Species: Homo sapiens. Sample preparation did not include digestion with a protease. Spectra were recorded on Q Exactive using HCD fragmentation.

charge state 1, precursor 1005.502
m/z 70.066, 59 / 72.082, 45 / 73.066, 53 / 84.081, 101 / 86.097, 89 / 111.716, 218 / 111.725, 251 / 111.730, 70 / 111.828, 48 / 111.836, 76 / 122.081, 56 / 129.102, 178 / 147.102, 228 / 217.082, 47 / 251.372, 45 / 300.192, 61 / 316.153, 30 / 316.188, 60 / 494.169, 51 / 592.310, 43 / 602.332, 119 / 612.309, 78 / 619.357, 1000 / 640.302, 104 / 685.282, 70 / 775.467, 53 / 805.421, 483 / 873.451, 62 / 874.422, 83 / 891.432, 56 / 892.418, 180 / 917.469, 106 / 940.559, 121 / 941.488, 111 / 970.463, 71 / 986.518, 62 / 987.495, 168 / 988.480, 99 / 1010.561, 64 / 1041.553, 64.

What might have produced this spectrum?
AEGEPRYAL
P(correct): 95%

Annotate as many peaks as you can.
ion	m/z
y5	619.357
y7	805.421
precursor-H2O	987.495
y5-NH3	602.332
b6	640.302
precursor-NH3	988.480
imm(L/I)	86.097
b8	874.422
a6	612.309
imm(P)	70.066

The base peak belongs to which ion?
m/z 619.357 is assigned as y5, that is, the last 5 residues (PRYAL), charge 1+.

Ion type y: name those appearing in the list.
y5 and y7.

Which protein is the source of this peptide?
MYG1 exonuclease (MYG1, Q9HB07), residues 183 to 191.

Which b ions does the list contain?
b6 and b8.